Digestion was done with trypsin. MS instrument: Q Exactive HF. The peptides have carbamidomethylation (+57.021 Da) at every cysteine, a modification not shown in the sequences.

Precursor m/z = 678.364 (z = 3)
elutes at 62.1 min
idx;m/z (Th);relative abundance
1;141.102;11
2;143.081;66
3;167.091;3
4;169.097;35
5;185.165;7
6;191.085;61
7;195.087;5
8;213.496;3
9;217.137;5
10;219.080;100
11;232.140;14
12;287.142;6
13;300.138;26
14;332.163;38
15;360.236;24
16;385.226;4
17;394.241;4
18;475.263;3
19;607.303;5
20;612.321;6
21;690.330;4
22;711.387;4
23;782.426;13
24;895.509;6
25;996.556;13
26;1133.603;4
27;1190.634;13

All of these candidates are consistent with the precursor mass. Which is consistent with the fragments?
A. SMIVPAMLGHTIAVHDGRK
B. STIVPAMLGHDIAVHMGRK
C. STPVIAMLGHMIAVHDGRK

(A)
Matched b and y ions: 11 for A, 1 for B and 6 for C.

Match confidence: very high, 99%
Explained peaks: 141.102 int. PA-CO, 167.091 int. GH-CO, 169.097 int. PA, 191.085 a2, 195.087 int. GH, 219.080 b2, 300.138 int. PAM, 332.163 b3, 360.236 y3, 475.263 y4, 607.303 int. PAMLGH, 612.321 y5, 711.387 y6, 782.426 y7, 895.509 y8, 996.556 y9, 1133.603 y10, 1190.634 y11